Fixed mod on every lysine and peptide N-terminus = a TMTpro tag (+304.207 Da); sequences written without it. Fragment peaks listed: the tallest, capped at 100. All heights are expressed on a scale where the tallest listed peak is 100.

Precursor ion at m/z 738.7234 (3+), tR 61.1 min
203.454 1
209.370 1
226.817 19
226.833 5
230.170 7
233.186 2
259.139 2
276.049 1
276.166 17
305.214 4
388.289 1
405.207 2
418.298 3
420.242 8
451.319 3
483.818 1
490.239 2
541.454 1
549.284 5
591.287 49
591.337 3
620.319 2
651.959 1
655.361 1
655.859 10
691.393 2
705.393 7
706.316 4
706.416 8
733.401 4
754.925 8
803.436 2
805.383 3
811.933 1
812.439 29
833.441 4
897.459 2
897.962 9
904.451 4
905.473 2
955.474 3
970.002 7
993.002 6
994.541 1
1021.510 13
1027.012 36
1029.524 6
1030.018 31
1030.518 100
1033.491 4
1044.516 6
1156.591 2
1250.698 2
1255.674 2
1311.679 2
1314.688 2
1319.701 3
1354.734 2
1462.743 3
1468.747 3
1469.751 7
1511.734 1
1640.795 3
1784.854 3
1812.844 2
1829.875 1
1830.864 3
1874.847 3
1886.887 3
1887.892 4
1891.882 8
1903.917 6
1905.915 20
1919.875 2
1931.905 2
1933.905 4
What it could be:
#1 DQ[+0.9840]AEKEVVDWETR	0.99
PTMs: deamidation on Q2; Calculated mass: 2213.1461 Da; Matched intensity: 35%; Backbone bonds with an ion: 11 of 12; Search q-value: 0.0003; Order taken from the database: T12-R13
Peak annotations:
* 276.17 = y_2
* 405.21 = y_3
* 591.29 = y_4
* 706.32 = y_5
* 805.38 = y_6
* 904.45 = y_7
* 1033.49 = y_8
* 733.40 = y_9++
* 833.44 = y_11++
* 897.96 = y_12++
* 420.24 = b_1
* 549.28 = b_2
* 620.32 = b_3
* 591.34 = b_5++
* 655.86 = b_6++
* 705.39 = b_7++
* 754.93 = b_8++
* 812.44 = b_9++
* 905.47 = b_10++
* 970.00 = b_11++
* 259.14 = y_2-NH3
* 803.44 = b_9-H2O++
* 691.39 = internal EKE
* 305.21 = intact tag

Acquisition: Protease used: trypsin. The mass spectrometer was Orbitrap Fusion Lumos.